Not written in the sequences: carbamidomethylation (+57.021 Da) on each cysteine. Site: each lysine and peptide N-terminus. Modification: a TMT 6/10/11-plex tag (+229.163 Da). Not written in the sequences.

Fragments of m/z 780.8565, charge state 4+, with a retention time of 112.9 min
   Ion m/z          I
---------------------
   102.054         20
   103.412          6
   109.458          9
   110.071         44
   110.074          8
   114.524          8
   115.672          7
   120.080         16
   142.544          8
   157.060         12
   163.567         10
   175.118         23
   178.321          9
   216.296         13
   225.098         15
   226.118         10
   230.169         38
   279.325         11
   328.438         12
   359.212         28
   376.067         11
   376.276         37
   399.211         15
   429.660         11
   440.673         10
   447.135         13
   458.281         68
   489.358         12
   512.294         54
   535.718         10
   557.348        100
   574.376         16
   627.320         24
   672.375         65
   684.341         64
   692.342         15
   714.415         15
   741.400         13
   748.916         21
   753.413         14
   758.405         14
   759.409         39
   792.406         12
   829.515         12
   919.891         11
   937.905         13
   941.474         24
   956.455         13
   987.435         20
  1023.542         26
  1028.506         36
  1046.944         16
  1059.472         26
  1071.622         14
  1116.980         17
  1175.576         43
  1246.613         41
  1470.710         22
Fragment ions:
y1: 175.12
y3: 399.21
y4: 512.29
y5: 627.32
y6: 684.34
y9: 941.47
y10: 1028.51
y11: 1175.58
y12: 1246.61
y13^2: 692.34
y14: 1470.71
y15^2: 792.41
y18^2: 987.44
y20^2: 1059.47
y21^2: 1116.98
b1: 359.21
b2: 458.28
b3: 557.35
b4: 672.38
b5: 759.41
b15^2: 937.91
b17^2: 1046.94
b5-H2O: 741.40
SH internal: 225.10
N(deam)SED internal: 447.14
immonium E: 102.05
immonium H: 110.07
immonium F: 120.08
cleaved tag: 230.17
ID: EVVN(deam)SEDGSDCDLSHAFSGSLGDLHSR (secure, 99%)
Elemental formula: C125[13C]4H199N36[15N]O51S
Theoretical neutral mass: 3119.3941 Da
Precursor mass error: +0.9 ppm
Explained intensity: 72%
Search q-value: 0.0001
Order not shown by the fragments: G8-S9, D10-D12, G19-L21, H25-S26

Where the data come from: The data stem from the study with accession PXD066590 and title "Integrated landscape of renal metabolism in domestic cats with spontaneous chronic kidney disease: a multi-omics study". Sample source (organism): Felis catus. Conditions of this sample: material: kidney cortex. The digest was prepared with trypsin. The mass spectrometer used for acquisition was Orbitrap Fusion Lumos.